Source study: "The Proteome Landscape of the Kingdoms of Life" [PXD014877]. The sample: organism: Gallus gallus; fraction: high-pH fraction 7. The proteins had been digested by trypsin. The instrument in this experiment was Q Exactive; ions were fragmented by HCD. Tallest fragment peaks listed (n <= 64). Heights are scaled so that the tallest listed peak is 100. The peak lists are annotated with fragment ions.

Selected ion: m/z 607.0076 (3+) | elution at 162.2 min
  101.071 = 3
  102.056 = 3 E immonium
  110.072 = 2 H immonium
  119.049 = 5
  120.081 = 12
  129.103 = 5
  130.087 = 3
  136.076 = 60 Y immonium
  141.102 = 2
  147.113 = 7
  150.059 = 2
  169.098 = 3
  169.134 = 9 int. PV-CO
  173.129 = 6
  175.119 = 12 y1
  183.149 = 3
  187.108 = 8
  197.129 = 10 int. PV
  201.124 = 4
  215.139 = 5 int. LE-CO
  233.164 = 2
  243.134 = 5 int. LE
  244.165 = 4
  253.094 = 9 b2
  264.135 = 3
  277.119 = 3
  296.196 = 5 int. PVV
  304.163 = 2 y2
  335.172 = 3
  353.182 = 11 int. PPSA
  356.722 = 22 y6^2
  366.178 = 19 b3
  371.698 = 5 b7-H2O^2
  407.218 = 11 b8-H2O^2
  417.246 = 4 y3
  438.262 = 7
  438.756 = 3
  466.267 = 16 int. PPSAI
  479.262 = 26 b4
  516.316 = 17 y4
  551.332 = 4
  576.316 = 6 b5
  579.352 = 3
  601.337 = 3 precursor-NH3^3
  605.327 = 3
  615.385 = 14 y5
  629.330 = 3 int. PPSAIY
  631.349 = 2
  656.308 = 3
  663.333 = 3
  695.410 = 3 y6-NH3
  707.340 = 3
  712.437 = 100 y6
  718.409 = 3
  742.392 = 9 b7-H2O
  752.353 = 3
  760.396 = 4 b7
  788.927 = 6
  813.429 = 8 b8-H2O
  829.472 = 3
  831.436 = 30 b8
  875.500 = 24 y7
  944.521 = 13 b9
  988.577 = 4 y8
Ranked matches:
* DHILPPSAIYPVVLER | 99%
Theoretical neutral mass: 1818.0040 Da | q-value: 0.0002 | Measured neutral mass: 1818.001 Da | Stretches of unproven order: D1-H2, P6-S7